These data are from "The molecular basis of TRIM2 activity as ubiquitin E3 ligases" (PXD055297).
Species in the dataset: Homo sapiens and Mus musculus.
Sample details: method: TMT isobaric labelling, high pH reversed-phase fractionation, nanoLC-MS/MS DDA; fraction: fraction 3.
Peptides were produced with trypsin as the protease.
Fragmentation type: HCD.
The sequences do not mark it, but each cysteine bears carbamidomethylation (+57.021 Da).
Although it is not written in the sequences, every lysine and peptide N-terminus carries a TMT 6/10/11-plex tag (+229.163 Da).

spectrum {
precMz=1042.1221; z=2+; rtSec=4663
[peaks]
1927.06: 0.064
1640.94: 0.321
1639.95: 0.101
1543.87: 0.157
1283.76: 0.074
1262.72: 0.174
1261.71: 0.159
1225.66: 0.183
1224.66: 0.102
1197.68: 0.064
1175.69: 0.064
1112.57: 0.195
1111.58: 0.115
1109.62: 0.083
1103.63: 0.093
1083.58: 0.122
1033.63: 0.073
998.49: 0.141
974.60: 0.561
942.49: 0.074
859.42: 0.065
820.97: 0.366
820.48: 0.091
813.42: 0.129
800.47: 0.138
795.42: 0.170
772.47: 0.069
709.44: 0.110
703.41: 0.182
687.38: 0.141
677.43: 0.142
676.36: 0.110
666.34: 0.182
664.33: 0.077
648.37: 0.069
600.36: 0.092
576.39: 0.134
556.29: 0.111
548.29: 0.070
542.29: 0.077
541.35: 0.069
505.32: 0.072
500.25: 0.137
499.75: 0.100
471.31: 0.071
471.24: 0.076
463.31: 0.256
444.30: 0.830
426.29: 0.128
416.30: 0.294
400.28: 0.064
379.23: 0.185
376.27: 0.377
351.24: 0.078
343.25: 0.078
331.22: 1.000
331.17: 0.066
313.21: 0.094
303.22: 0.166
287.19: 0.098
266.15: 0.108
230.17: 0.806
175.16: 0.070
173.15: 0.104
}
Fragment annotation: intact tag at 230.17, int. PPA at 266.15, a1 at 303.22, b1 at 331.22, y1 at 376.27, int. LPPA at 379.23, a2 at 416.30, b2-H2O at 426.29, b2 at 444.30, y2 at 463.31, b3 at 541.35, y3 at 576.39, y4 at 677.43, b5 at 709.44, y7 at 974.60, b9 at 1109.62, y10 at 1261.71, y10+i at 1262.72, y14 at 1639.95
Matches: {"TLPPAISAEPSITLSK": "99%"}
PTMs: only the fixed ones
Calculated monoisotopic mass: 2082.2342 Da
Mass error: -2.2 ppm
Bonds covered: 10 of 15
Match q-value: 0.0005
Source protein: Protein LYRIC (Mtdh, Q80WJ7)
Taxon: Mus musculus
Measured neutral mass: 2082.230 Da